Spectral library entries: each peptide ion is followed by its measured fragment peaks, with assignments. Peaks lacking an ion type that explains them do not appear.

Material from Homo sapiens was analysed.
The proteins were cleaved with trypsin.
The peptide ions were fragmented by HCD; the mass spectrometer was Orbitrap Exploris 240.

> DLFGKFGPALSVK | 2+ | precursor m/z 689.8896
120.081, 9595 "imm F"
129.102, 10000 "y1-H2O+"
130.086, 1627 "y1-NH3+"
147.113, 2357 "y1+"
201.123, 4041 "a2+"
229.118, 2333 "b2+"
376.186, 616 "b3+"
575.836, 969 "y11++"
614.387, 825 "y6+"
671.408, 1604 "y7+"
818.476, 2316 "y8+"
1003.594, 1115 "y10+"
1150.656, 553 "y11+"
Probability correct: 99%

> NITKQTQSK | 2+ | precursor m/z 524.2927
101.071, 257 "imm Q"
129.102, 2334 "y1-H2O+"
130.086, 596 "y1-NH3+"
147.112, 891 "y1+"
200.139, 10000 "a2+"
211.106, 303 "b2-NH3+"
212.139, 233 "internal-TK-H2O"
216.133, 469 "y2-H2O+"
228.133, 2153 "b2+"
230.112, 204 "internal-QT"
230.149, 1020 "internal-TK"
234.144, 1605 "y2+"
312.153, 153 "b3-NH3+"
329.179, 470 "b3+"
344.191, 363 "y3-H2O+"
345.175, 249 "y3-NH3+"
358.207, 213 "internal-TKQ"
360.204, 331 "y6++"
362.204, 438 "y3+"
410.728, 1500 "y7++"
458.266, 151 "y8-H2O++"
459.254, 303 "internal-TKQT"
463.252, 2382 "y4+"
467.271, 678 "y8++"
515.284, 266 "prec-H2O++"
515.780, 1018 "prec-NH3++"
573.295, 620 "y5-H2O+"
574.282, 1076 "y5-NH3+"
585.331, 211 "b5+"
591.308, 1886 "y5+"
686.383, 152 "b6+"
701.384, 276 "y6-H2O+"
702.377, 204 "y6-NH3+"
719.402, 2095 "y6+"
802.436, 687 "y7-H2O+"
820.449, 6440 "y7+"
Probability correct: 99%

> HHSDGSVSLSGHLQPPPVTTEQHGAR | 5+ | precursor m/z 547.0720
101.071, 1366 "imm Q"
110.071, 8029 "imm H"
169.133, 1444 "internal-PV-CO"
173.128, 5568 "internal-SL-CO"
175.120, 2205 "y1+"
195.112, 1376 "internal-PP"
197.128, 2028 "internal-PV"
201.123, 1382 "internal-SL"
275.124, 5271 "b2+"
282.119, 1970 "internal-SGH"
302.115, 3040 "b6-H2O++"
303.178, 2475 "y3+"
395.205, 1696 "internal-LSGH"
398.207, 1501 "y11+++"
430.557, 1560 "y12+++"
440.237, 2885 "y4+"
450.221, 2565 "y8++"
534.207, 1722 "b5+"
568.294, 3137 "y5+"
596.807, 10000 "y11++"
603.224, 7614 "b6-H2O+"
604.636, 1395 "y17+++"
621.236, 8948 "b6+"
645.333, 7564 "y12++"
671.347, 1405 "y19+++"
697.347, 2035 "y6+"
702.294, 1510 "b7-H2O+"
720.302, 2204 "b7+"
721.847, 2465 "b14++"
722.352, 2512 "b14++ M+1"
798.379, 3632 "y7+"
899.434, 9258 "y8+"
998.494, 1959 "y9+"
1095.553, 3818 "y10+"
1192.601, 1276 "y11+"
Probability correct: 99%

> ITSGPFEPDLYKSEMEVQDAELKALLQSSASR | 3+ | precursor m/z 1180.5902
155.081, 926 "internal-GP"
175.118, 1161 "y1+"
187.143, 1614 "a2+"
197.128, 991 "b2-H2O+"
213.086, 884 "internal-PD"
215.138, 1625 "b2+"
245.127, 1295 "y2-NH3+"
302.149, 868 "internal-GPF"
326.172, 1175 "internal-PDL"
374.171, 2918 "internal-PFE"
420.220, 1067 "y4+"
431.192, 1732 "internal-GPFE"
490.228, 1307 "y5-NH3+"
507.250, 2600 "y5+"
530.807, 1154 "y10++"
531.313, 1162 "y10++ M+1"
585.310, 871 "b6-H2O+"
587.350, 1440 "y11++"
635.308, 3842 "y6+"
687.394, 1973 "y13++"
714.343, 2257 "b7-H2O+"
732.355, 3026 "b7+"
748.392, 5330 "y7+"
861.476, 5179 "y8+"
932.515, 10000 "y9+"
1060.609, 4857 "y10+"
1080.205, 1528 "y29+++"
1096.547, 1095 "y20++"
1142.899, 979 "y31+++"
1160.598, 1530 "y21++"
1173.695, 2694 "y11+"
1174.920, 934 "prec-NH3+++"
1242.132, 1202 "y22++"
1298.678, 1500 "y23++"
1302.736, 1228 "y12+"
1373.778, 1923 "y13+"
1395.705, 893 "y25-H2O++"
1404.686, 9796 "y25++"
1488.805, 1487 "y14+"
1616.860, 1105 "y15+"
Probability correct: 99%

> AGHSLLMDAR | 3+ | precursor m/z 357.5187
104.053, 2886 "imm M"
110.071, 2491 "imm H"
112.087, 426 "imm R-NH3"
158.092, 1217 "y1-NH3+"
159.076, 503 "internal-DA-CO"
175.119, 2695 "y1+"
187.070, 478 "internal-DA"
195.087, 490 "internal-GH"
225.097, 428 "internal-HS"
229.130, 934 "y2-NH3+"
246.156, 10000 "y2+"
247.076, 339 "internal-MD"
248.114, 305 "b3-H2O+"
266.124, 832 "b3+"
282.118, 383 "internal-GHS"
335.147, 977 "b4-H2O+"
353.157, 908 "b4+"
361.182, 4429 "y3+"
438.243, 673 "a5+"
448.229, 1586 "b5-H2O+"
466.239, 1985 "b5+"
492.224, 2556 "y4+"
561.313, 513 "b6-H2O+"
579.324, 924 "b6+"
Probability correct: 99%